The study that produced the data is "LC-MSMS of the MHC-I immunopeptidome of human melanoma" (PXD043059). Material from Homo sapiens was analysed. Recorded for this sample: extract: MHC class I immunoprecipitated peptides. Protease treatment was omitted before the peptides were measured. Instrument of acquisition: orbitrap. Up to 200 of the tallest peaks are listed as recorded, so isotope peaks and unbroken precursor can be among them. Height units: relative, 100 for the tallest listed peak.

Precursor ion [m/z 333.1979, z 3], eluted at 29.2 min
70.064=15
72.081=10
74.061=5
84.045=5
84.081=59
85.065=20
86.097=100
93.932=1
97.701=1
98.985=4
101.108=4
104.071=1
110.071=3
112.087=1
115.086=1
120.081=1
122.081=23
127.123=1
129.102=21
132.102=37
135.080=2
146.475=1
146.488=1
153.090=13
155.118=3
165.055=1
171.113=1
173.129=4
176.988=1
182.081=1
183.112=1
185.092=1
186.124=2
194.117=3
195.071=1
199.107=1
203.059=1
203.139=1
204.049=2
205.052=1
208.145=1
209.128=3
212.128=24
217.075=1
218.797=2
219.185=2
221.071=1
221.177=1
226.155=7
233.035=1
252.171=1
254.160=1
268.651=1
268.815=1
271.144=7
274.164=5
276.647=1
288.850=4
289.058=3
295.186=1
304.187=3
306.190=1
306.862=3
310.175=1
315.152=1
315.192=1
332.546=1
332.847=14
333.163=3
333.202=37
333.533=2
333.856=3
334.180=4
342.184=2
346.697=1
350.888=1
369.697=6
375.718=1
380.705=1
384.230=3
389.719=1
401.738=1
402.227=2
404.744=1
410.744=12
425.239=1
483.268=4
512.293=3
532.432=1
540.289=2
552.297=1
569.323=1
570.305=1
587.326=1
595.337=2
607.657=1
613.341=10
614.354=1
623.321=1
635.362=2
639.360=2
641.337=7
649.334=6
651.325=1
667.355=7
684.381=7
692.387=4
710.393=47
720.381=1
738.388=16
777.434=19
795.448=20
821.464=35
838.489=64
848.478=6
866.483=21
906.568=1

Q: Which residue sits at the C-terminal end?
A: Leucine or isoleucine, L/I.

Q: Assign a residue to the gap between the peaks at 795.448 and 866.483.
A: Here the gap is 71.035, a match for alanine (A) with its residue mass of 71.037.

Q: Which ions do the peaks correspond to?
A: y1 = 132.102, y2 = 203.139, y6 = 614.354, b2 = 226.155, b6++ = 306.190, b8 = 795.448, b9 = 866.483, b2-H2O = 208.145, b2-NH3 = 209.128, b3-NH3 = 310.175, b8-H2O = 777.434, b8-NH3++ = 389.719, b9-H2O = 848.478, b9-NH3++ = 425.239, a1 = 101.108, a9 = 838.489, int(PTGAR) = 483.268, immonium P = 70.064, immonium T = 74.061, immonium K-NH3 = 84.081, immonium L/I = 86.097, immonium R-NH3 = 112.087

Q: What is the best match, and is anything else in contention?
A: KPTGARPSAL
Certainty: confident
Could also be: none

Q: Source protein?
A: WD repeat-containing protein 46 (WDR46, O15213), residues 596 to 605.